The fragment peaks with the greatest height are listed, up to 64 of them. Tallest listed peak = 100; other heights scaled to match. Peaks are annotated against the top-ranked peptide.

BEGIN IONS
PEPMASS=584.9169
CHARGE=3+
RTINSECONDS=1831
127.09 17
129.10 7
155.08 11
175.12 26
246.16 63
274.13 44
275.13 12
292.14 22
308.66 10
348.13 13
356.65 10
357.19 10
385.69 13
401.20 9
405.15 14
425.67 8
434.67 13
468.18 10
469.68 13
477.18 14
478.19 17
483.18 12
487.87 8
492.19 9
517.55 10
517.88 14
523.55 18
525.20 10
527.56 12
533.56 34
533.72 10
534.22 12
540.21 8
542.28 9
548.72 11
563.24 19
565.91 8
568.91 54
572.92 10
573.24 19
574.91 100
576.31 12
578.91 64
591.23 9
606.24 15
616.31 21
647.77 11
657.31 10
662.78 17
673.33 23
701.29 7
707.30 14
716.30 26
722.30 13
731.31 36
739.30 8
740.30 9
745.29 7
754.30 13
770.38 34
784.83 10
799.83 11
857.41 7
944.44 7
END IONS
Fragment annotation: 175.12 (y(1)+ +R); 246.16 (y(2)+ +A); 616.31 (y(6)+); 308.66 (y(6)++); 673.33 (y(7)+ +G); 770.38 (y(8)+ +P); 385.69 (y(8)++); 857.41 (y(9)+ +S); 944.44 (y(10)+ +S); 606.24 (y(12)++ +D[Cation:Ca]N); 662.78 (y(13)++ +L); 731.31 (y(14)++ +H); 487.87 (y(14)+++); 799.83 (y(15)++ +H); 533.56 (y(15)+++); 565.91 (y(16)+++ +P); 155.08 (b(2)+ +GP); 292.14 (b(3)+ +H); 542.28 (b(5)+ +HL); 348.13 (b(6)++ +D[Cation:Ca]); 405.15 (b(7)++ +N); 492.19 (b(9)++ +SS); 754.30 (b(15)++); 357.19 (y(3)-H2O+); 722.30 (y(14)-H2O++); 274.13 (b(3)-H2O+); 483.18 (b(9)-H2O++); 745.29 (b(15)-H2O++); 127.09 (a(2)+); 578.91 (parent-H2O+++); 275.13 (int(HH))
Possible identities:
#1 GPHHLDNSSPGPGSEAR with a calcium ion in place of two protons (+37.947 Da) (unlocalised) (confidence 90%)
Source protein: Ataxin-2-like protein (Atxn2l, Q7TQH0) | Residues: 381-397 | Species: Mus musculus

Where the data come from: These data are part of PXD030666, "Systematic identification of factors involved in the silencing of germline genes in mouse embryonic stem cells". Source organism: Mus musculus. Lysis in Tris/NaCl/Triton buffer with sonication; anti-USP7 immunoprecipitation on Protein A/G magnetic beads; SDS elution; trypsin digestion; nanoLC-MS/MS on EASY-nLC 1000 coupled to a Q Exactive Plus. The digest was prepared with trypsin. These spectra were measured on Q Exactive Plus.